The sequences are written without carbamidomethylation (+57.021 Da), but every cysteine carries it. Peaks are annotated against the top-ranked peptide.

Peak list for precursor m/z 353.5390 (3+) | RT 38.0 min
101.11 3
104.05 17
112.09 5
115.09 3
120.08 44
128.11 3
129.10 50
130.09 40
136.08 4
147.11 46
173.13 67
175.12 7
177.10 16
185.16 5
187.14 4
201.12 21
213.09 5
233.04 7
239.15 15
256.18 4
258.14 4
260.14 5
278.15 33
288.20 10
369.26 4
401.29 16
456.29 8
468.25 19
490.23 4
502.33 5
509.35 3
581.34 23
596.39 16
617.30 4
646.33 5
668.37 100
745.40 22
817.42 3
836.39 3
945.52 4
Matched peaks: Imm-K = 101.11; Imm-M = 104.05; Imm-R-17 = 112.09; y1-18 = 129.10; y1-17 = 130.09; y1 = 147.11; a2 = 173.13; b2 = 201.12; y2-18 = 260.14; y2 = 278.15; int. LVR = 369.26; int. SLVR = 456.29; int. VRPD = 468.25; y4 = 490.23; y5 = 646.33; y6 = 745.40; y8 = 945.52
First choice: ISLVRPDMK
Estimated probability: 99%
PTMs: none; Molecular formula: C46H83N13O13S; Theoretical neutral mass: 1057.5954 Da; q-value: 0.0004; Observed mass: 1057.595 Da

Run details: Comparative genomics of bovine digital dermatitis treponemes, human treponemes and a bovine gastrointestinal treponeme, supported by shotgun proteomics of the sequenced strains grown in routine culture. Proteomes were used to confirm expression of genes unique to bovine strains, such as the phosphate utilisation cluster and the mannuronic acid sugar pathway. Recorded for this sample: material: cell pellet. The protease used was trypsin. Mass spectrometer: Q Exactive.